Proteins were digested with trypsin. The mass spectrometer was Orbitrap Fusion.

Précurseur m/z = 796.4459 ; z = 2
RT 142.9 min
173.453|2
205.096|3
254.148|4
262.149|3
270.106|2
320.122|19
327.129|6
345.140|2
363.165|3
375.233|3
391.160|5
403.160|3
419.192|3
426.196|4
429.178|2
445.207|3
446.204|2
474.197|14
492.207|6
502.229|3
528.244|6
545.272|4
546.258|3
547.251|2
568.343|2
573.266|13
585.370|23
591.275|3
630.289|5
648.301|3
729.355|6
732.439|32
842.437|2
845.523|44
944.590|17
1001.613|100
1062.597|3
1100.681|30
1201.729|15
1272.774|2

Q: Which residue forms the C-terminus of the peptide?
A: Arginine [R].

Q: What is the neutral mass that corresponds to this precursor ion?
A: It comes to 1590.877 Da, via (m/z − 1.00728) × 2.

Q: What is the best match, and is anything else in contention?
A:
  FGDATVGVIFPILSR [99%]

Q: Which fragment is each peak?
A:
b2: 205.096
y2: 262.149
b3: 320.122
internal GDAT: 345.140
a4: 363.165
y3: 375.233
b4: 391.160
b5-H2O: 474.197
b5: 492.207
y5-NH3: 568.343
b6-H2O: 573.266
y5: 585.370
b6: 591.275
b7-H2O: 630.289
b7: 648.301
b8-H2O: 729.355
y6: 732.439
b9-H2O: 842.437
y7: 845.523
y8: 944.590
y9: 1001.613
y10: 1100.681
y11: 1201.729
y12: 1272.774

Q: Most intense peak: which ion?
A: Peak m/z 1001.613 -> y9: the last 9 residues (GVIFPILSR), charge 1+.

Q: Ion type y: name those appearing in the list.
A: y2, y3, y5, y6, y7, y8, y9, y10, y11 and y12.

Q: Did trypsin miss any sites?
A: Missed sites: 0.